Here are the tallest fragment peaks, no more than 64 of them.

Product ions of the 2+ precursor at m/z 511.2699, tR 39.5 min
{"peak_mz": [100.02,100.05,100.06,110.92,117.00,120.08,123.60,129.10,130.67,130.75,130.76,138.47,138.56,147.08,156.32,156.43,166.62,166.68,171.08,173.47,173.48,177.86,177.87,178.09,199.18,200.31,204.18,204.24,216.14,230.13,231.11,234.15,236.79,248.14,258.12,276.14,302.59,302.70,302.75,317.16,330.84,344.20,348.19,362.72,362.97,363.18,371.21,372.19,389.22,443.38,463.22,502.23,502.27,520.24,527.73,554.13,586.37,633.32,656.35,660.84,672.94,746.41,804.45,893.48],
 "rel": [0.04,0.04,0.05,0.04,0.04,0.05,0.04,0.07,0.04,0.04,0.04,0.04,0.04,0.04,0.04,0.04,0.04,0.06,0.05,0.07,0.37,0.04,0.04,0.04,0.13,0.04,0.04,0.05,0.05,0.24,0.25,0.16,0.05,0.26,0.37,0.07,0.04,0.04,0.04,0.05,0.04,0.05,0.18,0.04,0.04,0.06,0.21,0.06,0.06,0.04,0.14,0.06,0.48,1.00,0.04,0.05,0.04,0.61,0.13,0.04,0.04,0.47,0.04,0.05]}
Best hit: QFIIGDNSK
Match confidence: 0.99
Next best: none
PTMs: none | Molecular formula: C45H72N12O15 | Error: +1.2 ppm | Protein: L-glutamate gamma-semialdehyde dehydrogenase (putA, Q725V6) | Taxon: Nitratidesulfovibrio vulgaris | Observed mass: 1020.525 Da
Peaks accounted for: 120.08 immonium F | 129.10 y(1)-H2O | 216.14 y(2)-H2O | 234.15 y(2) | 248.14 a(2) | 258.12 b(2)-H2O | 276.14 b(2) | 317.16 y(6)^2 | 348.19 y(3) | 371.21 b(3)-H2O | 372.19 b(3)-NH3 | 389.22 b(3) | 463.22 y(4) | 502.23 y(5)-H2O | 502.27 p-H2O^2 | 520.24 y(5) | 633.32 y(6) | 656.35 b(6)-H2O | 746.41 y(7) | 893.48 y(8)

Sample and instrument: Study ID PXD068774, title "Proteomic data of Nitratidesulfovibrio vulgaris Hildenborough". The biological source of the sample is Nitratidesulfovibrio vulgaris str. Hildenborough. Sample conditions: strain: Hildenborough DSM 644; material: whole cell pellet; treatment: no sulfamethoxazole; dose: 0 µM; medium: hydrogen, acetate, sulfate; time: day 31, late stationary phase; extract: tryptic digest of crude extract. The protease used was trypsin. Instrument and fragmentation method: Orbitrap Fusion, HCD.